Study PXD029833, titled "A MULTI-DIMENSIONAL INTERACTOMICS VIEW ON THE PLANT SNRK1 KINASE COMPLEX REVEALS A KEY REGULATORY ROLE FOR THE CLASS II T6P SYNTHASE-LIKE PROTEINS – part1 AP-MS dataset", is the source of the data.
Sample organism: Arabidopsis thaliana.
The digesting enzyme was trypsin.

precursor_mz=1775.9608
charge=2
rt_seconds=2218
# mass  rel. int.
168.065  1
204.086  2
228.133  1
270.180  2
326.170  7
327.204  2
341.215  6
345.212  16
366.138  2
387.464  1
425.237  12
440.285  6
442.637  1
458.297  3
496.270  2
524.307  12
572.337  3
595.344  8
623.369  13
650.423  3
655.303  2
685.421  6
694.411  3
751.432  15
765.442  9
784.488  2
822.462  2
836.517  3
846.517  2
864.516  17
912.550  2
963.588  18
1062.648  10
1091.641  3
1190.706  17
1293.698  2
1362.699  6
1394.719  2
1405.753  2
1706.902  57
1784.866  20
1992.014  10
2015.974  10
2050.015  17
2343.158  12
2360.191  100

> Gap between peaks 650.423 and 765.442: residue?
The two peaks differ by 115.019; this matches aspartate (D), residue mass 115.027.

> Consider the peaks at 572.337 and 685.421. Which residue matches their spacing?
The observed gap, 113.084, agrees with the residue mass of leucine or isoleucine (L/I), 113.084.

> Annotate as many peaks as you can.
y(15) = 1706.90, b(10) = 963.59, b(9) = 864.52, b(12) = 1190.71, y(3) = 345.21, int(PIDVVV) = 623.37, int(PIDVV) = 524.31, int(PIDV) = 425.24, y(18) = 1992.01, b(11) = 1062.65, b(8) = 765.44, int(PID) = 326.17, y(6) = 685.42, int(QVL) = 341.22, b(5) = 440.29, b(7) = 650.42, y(4) = 458.30, a(9) = 836.52, y(5) = 572.34, y(7) = 784.49, y(8) = 912.55, b(3) = 270.18, y(3)-H2O = 327.20, int(VQ) = 228.13

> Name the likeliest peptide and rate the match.
  VGLVAPIDVVVQPGNTGLDPSQTSFFQVLNIPTK (very high)

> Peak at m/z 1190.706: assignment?
The ion b(12) gives the peak at m/z 1190.706; it corresponds to the first 12 residues (VGLVAPIDVVVQ), charge 1+.

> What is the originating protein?
Large ribosomal subunit protein uL10z (RPP0A, O04204), residues 116 to 149; the same sequence is also encoded elsewhere (other genes: 6).

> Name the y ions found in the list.
y3, y4, y5, y6, y7, y8, y15 and y18.

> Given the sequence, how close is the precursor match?
By calculation the m/z is 1775.9614, which means an error of -0.3 ppm.